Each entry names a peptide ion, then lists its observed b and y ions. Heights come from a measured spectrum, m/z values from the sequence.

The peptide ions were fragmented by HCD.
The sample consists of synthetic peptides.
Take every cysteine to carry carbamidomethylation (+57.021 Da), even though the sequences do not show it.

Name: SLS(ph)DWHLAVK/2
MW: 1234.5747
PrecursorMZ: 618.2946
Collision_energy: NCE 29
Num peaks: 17
147.113 100 y1
201.123 59 b2
246.181 51 y2
317.218 70 y3
368.122 9 b3
377.224 14 y6++
430.302 51 y4
434.737 6 y7++
483.149 8 b4
518.237 43 y8++
567.361 73 y5
753.441 70 y6
806.287 6 b6
868.468 59 y7
990.408 18 b8
1035.466 55 y8
1089.476 13 b9

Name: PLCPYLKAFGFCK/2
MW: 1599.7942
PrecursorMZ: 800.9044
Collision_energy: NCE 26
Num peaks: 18
211.144 20 b2
307.143 8 y2
371.175 76 b3
511.233 8 y4
615.821 8 y10++
631.291 4 b5
658.302 8 y5
695.836 100 y11++
729.339 16 y6
744.375 12 b6
752.378 16 y12++
857.434 12 y7
970.518 8 y8
1090.575 4 b9
1133.581 4 y9
1230.634 84 y10
1294.665 8 b11
1390.665 12 y11

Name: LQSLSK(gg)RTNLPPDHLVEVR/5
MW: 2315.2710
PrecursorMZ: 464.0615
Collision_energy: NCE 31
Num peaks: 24
175.119 9 y1
242.150 20 b2
274.187 23 y2
329.182 8 b3
354.529 6 y9+++
376.724 17 y6++
386.222 3 b6++
403.230 11 y3
434.238 6 y7++
464.272 21 b7++
482.764 52 y8++
502.298 36 y4
522.286 8 b13+++
529.298 3 b5
531.291 100 y9++
571.817 7 b9++
596.667 3 y14+++
615.382 24 y5
625.678 15 y15+++
692.383 5 y17+++
752.441 12 y6
867.468 5 y7
964.521 17 y8
1061.574 5 y9

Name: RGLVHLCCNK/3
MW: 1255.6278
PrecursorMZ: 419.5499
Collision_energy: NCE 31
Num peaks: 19
147.113 36 y1
261.156 8 y2
282.174 59 b5++
327.214 15 b3
338.716 18 b6++
347.654 1 y5++
416.184 13 y6++
418.732 36 b7++
421.186 15 y3
426.282 100 b4
498.747 7 b8++
550.771 1 y9++
555.768 10 b9++
563.341 51 b5
581.217 38 y4
676.425 14 b6
694.301 35 y5
831.360 5 y6
836.456 3 b7

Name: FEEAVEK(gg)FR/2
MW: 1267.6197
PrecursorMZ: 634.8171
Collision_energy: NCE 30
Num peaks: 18
175.119 13 y1
277.118 100 b2
322.187 20 y2
347.188 1 y4++
396.722 5 y5++
406.161 35 b3
432.240 2 y6++
477.198 24 b4
496.762 3 y7++
561.283 2 y8++
564.325 33 y3
576.266 3 b5
693.368 94 y4
705.309 1 b6
792.436 65 y5
863.473 63 y6
992.516 85 y7
1121.559 10 y8

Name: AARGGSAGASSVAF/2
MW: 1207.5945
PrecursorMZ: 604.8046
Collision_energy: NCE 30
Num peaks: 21
143.081 4 b2
166.086 74 y1
237.123 100 y2
299.183 4 b3
314.662 11 b8++
350.180 72 b9++
356.204 4 b4
393.696 32 b10++
413.226 4 b5
437.212 28 b11++
486.746 12 b12++
500.258 5 b6
510.256 2 y5
522.265 9 b13++
571.295 12 b7
628.316 25 b8
699.353 46 b9
786.385 26 b10
873.417 93 b11
972.486 89 b12
1043.523 23 b13

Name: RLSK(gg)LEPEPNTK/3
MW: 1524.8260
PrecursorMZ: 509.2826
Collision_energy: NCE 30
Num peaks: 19
147.113 4 y1
248.160 4 y2
270.192 4 b2
300.185 3 b4++
343.179 34 y6++
356.727 8 b5++
357.224 11 b3
362.203 2 y3
421.248 16 b6++
459.256 70 y4
469.775 2 b7++
534.296 2 b8++
588.299 7 y5
599.362 15 b4
685.352 100 y6
712.446 10 b5
814.394 6 y7
841.489 22 b6
927.478 2 y8

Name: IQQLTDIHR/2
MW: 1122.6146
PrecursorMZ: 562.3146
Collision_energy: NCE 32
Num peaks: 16
175.119 17 y1
242.150 58 b2
312.178 12 y2
321.172 2 y5++
370.208 22 b3
377.714 2 y6++
425.262 24 y3
441.743 4 y7++
483.293 3 b4
505.773 7 y8++
540.289 15 y4
641.337 47 y5
699.367 1 b6
754.421 49 y6
882.479 100 y7
1010.538 5 y8

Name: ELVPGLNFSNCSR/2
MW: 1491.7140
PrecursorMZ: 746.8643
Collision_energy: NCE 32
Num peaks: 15
175.119 3 y1
243.134 49 b2
262.151 2 y2
342.202 3 b3
422.182 3 y3
536.225 5 y4
576.267 100 y10++
623.257 25 y5
625.801 7 y11++
770.325 18 y6
884.368 33 y7
997.452 10 y8
1054.474 21 y9
1151.526 98 y10
1250.595 3 y11

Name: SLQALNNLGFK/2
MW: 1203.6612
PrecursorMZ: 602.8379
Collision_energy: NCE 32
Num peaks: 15
147.113 13 y1
201.123 48 b2
294.181 10 y2
329.182 33 b3
351.203 36 y3
400.219 20 b4
403.232 6 y7++
464.287 18 y4
502.780 6 y9++
513.303 2 b5
578.330 20 y5
692.373 59 y6
805.457 61 y7
876.494 100 y8
1004.552 39 y9

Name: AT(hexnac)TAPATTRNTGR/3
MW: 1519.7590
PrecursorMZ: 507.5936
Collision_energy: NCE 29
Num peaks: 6
175.119 12 y1
447.231 4 y4
487.262 80 y9++
522.781 35 y10++
573.305 100 y11++
973.517 14 y9

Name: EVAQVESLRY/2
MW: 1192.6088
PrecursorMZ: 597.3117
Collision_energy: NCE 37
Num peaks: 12
182.081 4 y1
229.118 32 b2
300.155 4 b3
338.182 8 y2
428.214 5 b4
451.266 8 y3
538.298 48 y4
667.341 84 y5
766.409 100 y6
894.468 36 y7
965.505 86 y8
1064.573 2 y9

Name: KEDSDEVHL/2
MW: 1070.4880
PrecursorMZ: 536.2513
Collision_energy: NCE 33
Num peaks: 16
132.102 2 y1
258.145 7 b2
269.161 100 y2
368.229 16 y3
373.172 6 b3
460.204 2 b4
470.704 26 b8++
497.272 7 y4
575.231 10 b5
612.299 3 y5
699.331 15 y6
704.273 18 b6
803.342 63 b7
814.358 35 y7
940.401 3 b8
943.400 37 y8

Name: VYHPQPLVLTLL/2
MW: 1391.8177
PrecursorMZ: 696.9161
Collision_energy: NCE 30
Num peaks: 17
132.102 9 y1
245.186 66 y2
346.234 7 y3
361.685 7 b6++
400.198 21 b3
418.227 34 b7++
459.318 3 y4
467.761 47 b8++
524.303 13 b9++
574.827 31 b10++
625.309 29 b5
722.362 2 b6
835.446 55 b7
934.515 100 b8
1047.599 63 b9
1148.646 56 b10
1261.730 9 b11